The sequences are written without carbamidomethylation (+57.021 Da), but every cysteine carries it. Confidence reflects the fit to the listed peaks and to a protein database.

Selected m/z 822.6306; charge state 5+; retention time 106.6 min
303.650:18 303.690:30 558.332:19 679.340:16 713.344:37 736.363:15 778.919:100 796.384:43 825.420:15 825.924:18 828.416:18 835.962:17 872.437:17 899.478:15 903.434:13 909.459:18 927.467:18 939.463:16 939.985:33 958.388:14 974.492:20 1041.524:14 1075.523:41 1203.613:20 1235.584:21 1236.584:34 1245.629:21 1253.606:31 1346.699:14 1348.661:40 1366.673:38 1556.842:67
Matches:
1) QKSFVTQHAAFGYLALDYGLTQIPITGLTAESEPSAKR (confidence 0.60)
Neutral mass: 4108.117 Da
Peak labels:
558.332,y5
778.919,y15++
825.420,b15++
825.924,b15++ iso1
899.478,y17++
903.434,y8
939.463,b17++
974.492,y9
1075.523,y10
1245.629,b11
1346.699,y13
1556.842,y15

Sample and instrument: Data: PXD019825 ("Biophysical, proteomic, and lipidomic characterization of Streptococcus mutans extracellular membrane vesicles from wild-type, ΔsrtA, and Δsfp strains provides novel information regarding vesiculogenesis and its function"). Species: Streptococcus mutans serotype C. Proteins were cut into peptides with trypsin. These spectra were measured on Q Exactive HF.